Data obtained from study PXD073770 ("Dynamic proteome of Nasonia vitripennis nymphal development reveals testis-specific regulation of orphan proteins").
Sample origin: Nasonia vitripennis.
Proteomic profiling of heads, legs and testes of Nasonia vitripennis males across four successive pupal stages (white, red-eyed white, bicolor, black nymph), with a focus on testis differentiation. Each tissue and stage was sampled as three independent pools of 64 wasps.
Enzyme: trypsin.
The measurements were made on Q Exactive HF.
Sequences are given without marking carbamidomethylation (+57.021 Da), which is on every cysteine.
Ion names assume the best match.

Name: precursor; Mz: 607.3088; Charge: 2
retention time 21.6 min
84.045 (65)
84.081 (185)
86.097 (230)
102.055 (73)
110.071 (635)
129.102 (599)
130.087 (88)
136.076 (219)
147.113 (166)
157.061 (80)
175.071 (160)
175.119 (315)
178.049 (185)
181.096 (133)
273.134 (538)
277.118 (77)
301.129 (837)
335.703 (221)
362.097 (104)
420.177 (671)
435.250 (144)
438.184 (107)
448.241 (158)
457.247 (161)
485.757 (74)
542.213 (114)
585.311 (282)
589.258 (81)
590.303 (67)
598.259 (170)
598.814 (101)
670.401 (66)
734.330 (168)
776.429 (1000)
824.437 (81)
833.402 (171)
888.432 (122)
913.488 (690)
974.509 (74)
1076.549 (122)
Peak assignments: [(84.045, "imm(E-H2O)"), (86.097, "imm(L/I)"), (102.055, "imm(E)"), (110.071, "imm(H)"), (136.076, "imm(Y)"), (175.119, "y1"), (273.134, "a2"), (301.129, "b2"), (420.177, "b3-H2O"), (438.184, "b3"), (448.241, "y7-H2O++"), (457.247, "y7++"), (776.429, "y6"), (913.488, "y7"), (1076.549, "y8")]
Rank 1: HYHPYIVER (confidence 99%)
Mass error: -0.8 ppm
Explained intensity: 61%
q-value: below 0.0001
Source protein: 1-phosphatidylinositol-5-phosphate 4-kinase (A0A7M7QKA1)
Organism: Nasonia vitripennis
Order not shown by the fragments: P4-E8